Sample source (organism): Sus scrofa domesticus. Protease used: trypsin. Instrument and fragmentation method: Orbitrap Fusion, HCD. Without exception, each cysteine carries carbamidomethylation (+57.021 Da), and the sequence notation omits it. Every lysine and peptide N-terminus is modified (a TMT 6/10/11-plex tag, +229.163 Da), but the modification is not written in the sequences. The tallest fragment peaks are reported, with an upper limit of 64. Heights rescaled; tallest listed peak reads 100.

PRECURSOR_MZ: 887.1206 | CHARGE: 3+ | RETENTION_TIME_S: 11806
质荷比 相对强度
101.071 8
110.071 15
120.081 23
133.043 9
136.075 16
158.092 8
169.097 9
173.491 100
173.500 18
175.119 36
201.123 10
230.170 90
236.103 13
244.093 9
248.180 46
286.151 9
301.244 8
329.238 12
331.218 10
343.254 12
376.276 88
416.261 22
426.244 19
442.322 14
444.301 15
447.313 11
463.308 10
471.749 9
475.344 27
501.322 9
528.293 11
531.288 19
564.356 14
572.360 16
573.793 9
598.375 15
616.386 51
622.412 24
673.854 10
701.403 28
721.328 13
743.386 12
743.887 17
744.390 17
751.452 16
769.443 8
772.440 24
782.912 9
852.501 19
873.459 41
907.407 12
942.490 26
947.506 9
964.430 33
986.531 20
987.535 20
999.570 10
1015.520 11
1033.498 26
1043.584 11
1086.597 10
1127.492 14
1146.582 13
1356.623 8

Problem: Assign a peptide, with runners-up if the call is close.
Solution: TIQEADQDGDSAISFTEFVK
Match confidence: 99%
Close rivals: nothing close

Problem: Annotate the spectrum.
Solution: 376.28 (y1+), 475.34 (y2+), 622.41 (y3+), 751.45 (y4+), 852.50 (y5+), 999.57 (y6+), 1086.60 (y7+), 331.22 (b1+), 444.30 (b2+), 572.36 (b3+), 701.40 (b4+), 772.44 (b5+), 1015.52 (b7+), 987.54 (a7+), 101.07 (immonium Q), 120.08 (immonium F), 230.17 (cleaved tag)
Likely co-fragmented peptide: LVSSPCCIVTSTYGWTANMER [z=3] - 175.12 (y1+), 442.32 (b2+), 616.39 (b4+), 721.33 (y6+), 907.41 (y7+), 964.43 (y8+), 1033.50 (b7+), 1127.49 (y9+), 1146.58 (b8+)